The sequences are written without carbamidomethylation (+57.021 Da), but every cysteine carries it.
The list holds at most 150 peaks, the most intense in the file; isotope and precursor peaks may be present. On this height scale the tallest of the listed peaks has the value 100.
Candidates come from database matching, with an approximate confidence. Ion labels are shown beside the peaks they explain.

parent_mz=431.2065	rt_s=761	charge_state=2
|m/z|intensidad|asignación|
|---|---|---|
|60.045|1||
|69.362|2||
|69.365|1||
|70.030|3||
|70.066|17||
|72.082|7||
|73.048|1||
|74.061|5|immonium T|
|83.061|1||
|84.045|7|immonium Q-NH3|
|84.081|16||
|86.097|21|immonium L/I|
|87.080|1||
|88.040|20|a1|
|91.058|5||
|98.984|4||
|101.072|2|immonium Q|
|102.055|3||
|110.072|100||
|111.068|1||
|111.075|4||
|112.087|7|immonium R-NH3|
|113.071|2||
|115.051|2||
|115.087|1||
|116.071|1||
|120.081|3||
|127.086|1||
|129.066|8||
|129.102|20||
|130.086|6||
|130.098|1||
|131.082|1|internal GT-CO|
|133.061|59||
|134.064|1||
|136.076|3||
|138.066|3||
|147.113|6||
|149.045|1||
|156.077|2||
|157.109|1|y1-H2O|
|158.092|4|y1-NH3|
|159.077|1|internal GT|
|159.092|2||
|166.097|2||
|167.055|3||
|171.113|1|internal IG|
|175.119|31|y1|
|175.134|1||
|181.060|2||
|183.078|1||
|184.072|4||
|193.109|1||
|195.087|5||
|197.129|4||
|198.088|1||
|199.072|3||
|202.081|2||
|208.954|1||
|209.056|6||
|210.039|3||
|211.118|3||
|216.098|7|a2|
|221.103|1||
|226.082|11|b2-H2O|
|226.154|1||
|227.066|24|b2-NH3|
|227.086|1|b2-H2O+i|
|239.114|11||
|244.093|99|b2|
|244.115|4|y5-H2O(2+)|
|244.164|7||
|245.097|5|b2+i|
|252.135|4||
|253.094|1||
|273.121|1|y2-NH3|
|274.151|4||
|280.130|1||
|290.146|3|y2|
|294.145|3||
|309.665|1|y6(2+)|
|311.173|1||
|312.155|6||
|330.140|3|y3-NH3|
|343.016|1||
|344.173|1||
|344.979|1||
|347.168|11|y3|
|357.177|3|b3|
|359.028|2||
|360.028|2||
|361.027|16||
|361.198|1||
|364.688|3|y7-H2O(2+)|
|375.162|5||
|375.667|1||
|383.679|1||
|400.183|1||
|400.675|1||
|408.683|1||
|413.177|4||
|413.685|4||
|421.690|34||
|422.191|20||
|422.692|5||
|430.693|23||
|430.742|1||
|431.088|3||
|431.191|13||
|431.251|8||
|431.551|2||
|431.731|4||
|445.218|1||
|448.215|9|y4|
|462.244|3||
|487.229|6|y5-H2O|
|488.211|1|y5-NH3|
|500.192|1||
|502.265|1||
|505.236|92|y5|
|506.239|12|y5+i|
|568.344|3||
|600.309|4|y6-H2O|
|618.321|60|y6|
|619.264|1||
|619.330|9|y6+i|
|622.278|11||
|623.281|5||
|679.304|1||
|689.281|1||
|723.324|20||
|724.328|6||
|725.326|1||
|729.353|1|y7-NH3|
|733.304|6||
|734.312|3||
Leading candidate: DQIGTGDR (99%)
Modifications: none
Chemical formula: C33H56N12O15
Mass error: -0.4 ppm
Intensity explained: 45%
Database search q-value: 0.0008
Protein: Lipopolysaccharide transport periplasmic protein LptA (lptA, A0ABX6EJH8)

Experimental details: Species of origin: Methylocystis hydrogenophila. Experimental condition: strain: SC2; material: cells. Digestion protease: trypsin. The instrument was Q Exactive.